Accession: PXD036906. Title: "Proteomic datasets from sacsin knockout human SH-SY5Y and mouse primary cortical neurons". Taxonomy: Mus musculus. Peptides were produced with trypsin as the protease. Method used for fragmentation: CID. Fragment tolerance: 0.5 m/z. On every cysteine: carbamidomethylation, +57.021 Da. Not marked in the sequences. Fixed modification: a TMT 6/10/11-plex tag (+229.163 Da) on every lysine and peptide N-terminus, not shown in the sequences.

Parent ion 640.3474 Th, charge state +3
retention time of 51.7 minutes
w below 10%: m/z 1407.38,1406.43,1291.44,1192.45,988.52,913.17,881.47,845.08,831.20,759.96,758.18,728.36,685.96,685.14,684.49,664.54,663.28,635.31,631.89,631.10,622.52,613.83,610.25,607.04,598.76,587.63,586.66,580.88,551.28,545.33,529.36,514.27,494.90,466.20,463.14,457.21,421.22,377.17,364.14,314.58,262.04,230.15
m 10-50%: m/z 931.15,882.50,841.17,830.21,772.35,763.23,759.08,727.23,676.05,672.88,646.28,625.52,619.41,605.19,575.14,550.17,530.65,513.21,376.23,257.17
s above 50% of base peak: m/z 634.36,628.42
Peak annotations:
376.23 → y1 +K
513.21 → y2 +H
257.17 → y2^2
628.42 → y3 +D
314.58 → y3^2
727.23 → y4 +V
841.17 → y5 +N
421.22 → y5^2
988.52 → y6 +F
494.90 → y6^2
545.33 → y7^2 +T
580.88 → y8^2 +A
672.88 → y10^2 +AI
575.14 → b3 +TED
759.08 → b5 +AI
830.21 → b6 +A
931.15 → b7 +T
466.20 → b7^2
1192.45 → b9 +FN
1291.44 → b10 +V
1406.43 → b11 +D
772.35 → b12^2 +H
610.25 → y3-H2O
457.21 → b7-H2O^2
587.63 → b9-H2O^2
763.23 → b12-H2O^2
646.28 → b10^2 or b4
634.36 → p-H2O^3
377.17 → y1 iso1
514.27 → y2 iso1
759.96 → b5 iso1
831.20 → b6 iso1
1407.38 → b11 iso1
Match: TEDAIATFNVDHK
Confidence in the match: 99%
Close rivals: n/a
Modifications: only the fixed ones
Chemical formula: C79[13C]8H137N19[15N]2O27
Mass error: +0.1 ppm
Bond coverage: 9 of 12
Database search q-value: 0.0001
Protein match: Neuron navigator 3 (Nav3, Q80TN7)
Location: 2056-2068
Organism: Mus musculus
Order not shown by the fragments: T1-D3, A4-I5